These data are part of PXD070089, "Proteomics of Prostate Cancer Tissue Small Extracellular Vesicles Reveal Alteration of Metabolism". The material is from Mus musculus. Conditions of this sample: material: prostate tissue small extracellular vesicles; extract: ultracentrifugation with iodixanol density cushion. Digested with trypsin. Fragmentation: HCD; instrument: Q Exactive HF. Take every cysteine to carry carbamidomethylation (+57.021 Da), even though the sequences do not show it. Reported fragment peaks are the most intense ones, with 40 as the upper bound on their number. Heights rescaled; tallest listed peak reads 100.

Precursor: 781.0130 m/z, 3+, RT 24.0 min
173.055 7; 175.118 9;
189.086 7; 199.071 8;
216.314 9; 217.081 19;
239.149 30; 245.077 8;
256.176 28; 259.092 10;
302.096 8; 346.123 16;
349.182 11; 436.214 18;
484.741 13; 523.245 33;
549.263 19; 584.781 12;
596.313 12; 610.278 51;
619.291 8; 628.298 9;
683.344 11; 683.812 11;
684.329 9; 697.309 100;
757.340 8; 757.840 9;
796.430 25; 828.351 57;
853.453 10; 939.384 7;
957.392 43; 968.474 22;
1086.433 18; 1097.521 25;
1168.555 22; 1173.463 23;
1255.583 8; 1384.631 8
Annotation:
y1+ +R	175.118
y3+ +SS	349.182
y4+ +S	436.214
y5+ +S	523.245
y6+ +S	610.278
y7+ +S	697.309
y8+ +M	828.351
y9+ +E	957.392
y10+ +E	1086.433
y11+ +S	1173.463
b2+ +VR	256.176
b5+ +PQD	596.313
b6+ +S	683.344
b7+ +I	796.430
b8+ +G	853.453
b9+ +D	968.474
b9++	484.741
b10+ +E	1097.521
b10++	549.263
b11+ +A	1168.555
b11++	584.781
b12+ +S	1255.583
b12++	628.298
b13+ +E	1384.631
b14++ +E	757.340
y9-H2O+	939.384
b2-NH3+	239.149
b12-H2O++	619.291
b13-H2O++	683.812
int. GD	173.055
int. SE-CO	189.086
int. SE-H2O	199.071
int. SE	217.081
int. DE	245.077
int. EE	259.092
int. GDE	302.096
int. SEE	346.123
b14++ 13C	757.840
Best hit: VRPQDSIGDEASEEMSSSSSSR - confident
Formula: C90H149N29O42S
Monoisotopic mass: 2340.0136 Da
Explained intensity: 98%
Cleavages seen: 17 of 21
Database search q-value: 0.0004
Protein match: Seminal vesicle secretory protein 4 (Svs4, P18419)
Measured neutral mass: 2340.017 Da
Order not fixed by the main ion series: V1-R2, P3-D5